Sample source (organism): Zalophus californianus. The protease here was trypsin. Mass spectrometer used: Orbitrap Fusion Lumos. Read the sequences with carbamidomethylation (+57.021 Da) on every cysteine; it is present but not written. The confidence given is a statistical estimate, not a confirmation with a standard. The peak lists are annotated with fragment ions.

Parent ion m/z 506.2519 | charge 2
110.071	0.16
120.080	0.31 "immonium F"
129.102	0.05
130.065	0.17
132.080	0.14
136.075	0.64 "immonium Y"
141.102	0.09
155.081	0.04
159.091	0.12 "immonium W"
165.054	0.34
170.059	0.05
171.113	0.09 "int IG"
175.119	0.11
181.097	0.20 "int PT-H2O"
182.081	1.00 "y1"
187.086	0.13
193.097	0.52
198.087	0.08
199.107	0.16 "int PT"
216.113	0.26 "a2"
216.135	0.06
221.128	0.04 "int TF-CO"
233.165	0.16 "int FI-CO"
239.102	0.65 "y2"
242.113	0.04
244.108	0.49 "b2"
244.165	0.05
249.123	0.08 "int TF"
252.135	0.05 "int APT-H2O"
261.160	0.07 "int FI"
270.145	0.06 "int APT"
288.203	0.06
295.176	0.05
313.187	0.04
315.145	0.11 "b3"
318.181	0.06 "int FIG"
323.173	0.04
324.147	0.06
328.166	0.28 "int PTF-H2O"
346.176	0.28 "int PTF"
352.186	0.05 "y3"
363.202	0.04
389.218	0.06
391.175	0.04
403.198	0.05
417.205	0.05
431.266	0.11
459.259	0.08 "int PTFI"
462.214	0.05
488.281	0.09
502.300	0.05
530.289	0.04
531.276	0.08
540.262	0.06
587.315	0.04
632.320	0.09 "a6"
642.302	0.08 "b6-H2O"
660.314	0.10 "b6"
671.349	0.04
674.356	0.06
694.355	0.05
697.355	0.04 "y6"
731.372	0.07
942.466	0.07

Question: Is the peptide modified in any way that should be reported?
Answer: Negative.

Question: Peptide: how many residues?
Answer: The peptide has 9 residues.

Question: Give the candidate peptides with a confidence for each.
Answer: GWAPTFIGY [98%]

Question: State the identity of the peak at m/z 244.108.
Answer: Assignment for m/z 244.108: b2, i.e. the first 2 residues (GW), charge 1+.

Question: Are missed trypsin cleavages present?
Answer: There are none.

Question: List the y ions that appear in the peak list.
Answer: y1, y2, y3 and y6.